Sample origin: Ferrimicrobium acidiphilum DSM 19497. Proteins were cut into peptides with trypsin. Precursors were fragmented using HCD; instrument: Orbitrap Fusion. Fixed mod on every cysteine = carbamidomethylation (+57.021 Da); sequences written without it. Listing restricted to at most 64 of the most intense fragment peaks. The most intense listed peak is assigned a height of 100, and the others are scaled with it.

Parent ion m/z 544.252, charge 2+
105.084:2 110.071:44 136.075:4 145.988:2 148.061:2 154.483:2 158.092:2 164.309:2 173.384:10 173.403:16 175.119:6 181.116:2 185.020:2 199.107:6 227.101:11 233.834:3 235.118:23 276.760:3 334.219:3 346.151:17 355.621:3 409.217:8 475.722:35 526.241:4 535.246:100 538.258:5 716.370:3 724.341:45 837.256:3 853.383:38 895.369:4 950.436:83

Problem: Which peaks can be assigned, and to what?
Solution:
ion	m/z
precursor-H2O++	535.246
y7	950.436
y5	724.341
imm. H	110.071
y6	853.383
y7++	475.722
b2	235.118
b3-H2O	346.151
int(PE)	227.101
y3	409.217
y1	175.119
int(PE-CO)	199.107
y4	538.258
imm. Y	136.075
b7-H2O	895.369
y1-NH3	158.092

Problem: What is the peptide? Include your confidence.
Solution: HPEWEAYR
Match probability: 99%

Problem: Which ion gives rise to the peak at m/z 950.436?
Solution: At m/z 950.436: y7, corresponding to the last 7 residues (PEWEAYR), charge 1+.